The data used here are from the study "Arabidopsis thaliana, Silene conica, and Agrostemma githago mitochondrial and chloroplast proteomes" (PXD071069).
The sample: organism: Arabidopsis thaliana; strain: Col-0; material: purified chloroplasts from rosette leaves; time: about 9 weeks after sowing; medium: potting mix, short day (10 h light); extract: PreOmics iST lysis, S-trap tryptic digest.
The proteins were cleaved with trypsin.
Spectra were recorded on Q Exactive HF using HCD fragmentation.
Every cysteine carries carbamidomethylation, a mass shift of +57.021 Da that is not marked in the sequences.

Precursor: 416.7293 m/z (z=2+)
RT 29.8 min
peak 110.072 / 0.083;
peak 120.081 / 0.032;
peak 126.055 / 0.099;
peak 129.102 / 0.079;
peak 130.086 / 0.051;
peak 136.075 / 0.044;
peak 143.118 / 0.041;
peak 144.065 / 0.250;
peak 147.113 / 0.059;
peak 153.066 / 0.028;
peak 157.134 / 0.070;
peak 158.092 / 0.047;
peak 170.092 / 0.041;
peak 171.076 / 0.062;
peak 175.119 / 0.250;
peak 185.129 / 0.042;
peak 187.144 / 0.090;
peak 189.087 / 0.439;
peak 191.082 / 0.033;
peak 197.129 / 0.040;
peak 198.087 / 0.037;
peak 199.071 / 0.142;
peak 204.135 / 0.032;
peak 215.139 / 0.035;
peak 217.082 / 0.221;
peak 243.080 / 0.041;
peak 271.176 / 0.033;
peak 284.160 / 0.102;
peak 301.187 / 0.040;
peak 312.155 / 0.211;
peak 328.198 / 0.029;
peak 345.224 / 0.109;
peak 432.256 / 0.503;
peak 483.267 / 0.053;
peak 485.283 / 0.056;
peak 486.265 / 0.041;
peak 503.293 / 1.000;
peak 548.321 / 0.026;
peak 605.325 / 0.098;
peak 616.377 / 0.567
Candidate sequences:
* DTLASGLR, 99%
Formula: C34H61N11O13
Mass error: -1.2 ppm
Bond coverage: 5 of 7
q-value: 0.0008
Fragment matches: 503.293 = y5; 616.377 = y6; 432.256 = y4; 189.087 = a2; 175.119 = y1; 217.082 = b2; 312.155 = b3-18; 199.071 = b2-18; 345.224 = y3; 187.144 = internal TL-28; 157.134 = internal LA-28; 485.283 = y5-18; 158.092 = y1-17; 185.129 = internal LA; 486.265 = y5-17; 197.129 = internal TL-18; 215.139 = internal TL; 271.176 = y2-17; 328.198 = y3-17